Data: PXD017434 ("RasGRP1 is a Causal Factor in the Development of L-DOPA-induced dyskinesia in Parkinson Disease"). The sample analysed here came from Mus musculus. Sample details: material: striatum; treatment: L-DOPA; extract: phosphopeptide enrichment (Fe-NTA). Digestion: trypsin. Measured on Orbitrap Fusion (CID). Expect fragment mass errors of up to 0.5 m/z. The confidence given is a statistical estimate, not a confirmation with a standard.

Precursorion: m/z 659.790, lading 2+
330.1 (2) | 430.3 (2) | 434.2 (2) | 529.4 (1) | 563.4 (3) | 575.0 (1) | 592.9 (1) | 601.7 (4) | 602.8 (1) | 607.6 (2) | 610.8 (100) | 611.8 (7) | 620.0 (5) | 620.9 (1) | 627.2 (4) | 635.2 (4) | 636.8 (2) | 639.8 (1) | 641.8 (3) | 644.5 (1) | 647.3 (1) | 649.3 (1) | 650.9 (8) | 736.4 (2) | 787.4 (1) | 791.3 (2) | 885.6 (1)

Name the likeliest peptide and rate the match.
[+229.1629]-MS[+79.9663]VEEVC[+57.0215]R (0.99)

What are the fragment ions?
434.2 y3, 563.4 y4, 627.2 b3, 787.4 b5-98, 610.8 precursor-98^2, 650.9 precursor-18^2

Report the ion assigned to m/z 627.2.
m/z: 627.2 | Ion: b3 | Description: the first 3 residues (MSV), charge 1+

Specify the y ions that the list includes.
y3 and y4.

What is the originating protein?
Sodium/potassium-transporting ATPase subunit alpha-3 (Atp1a3, Q6PIC6), residues 36 to 43.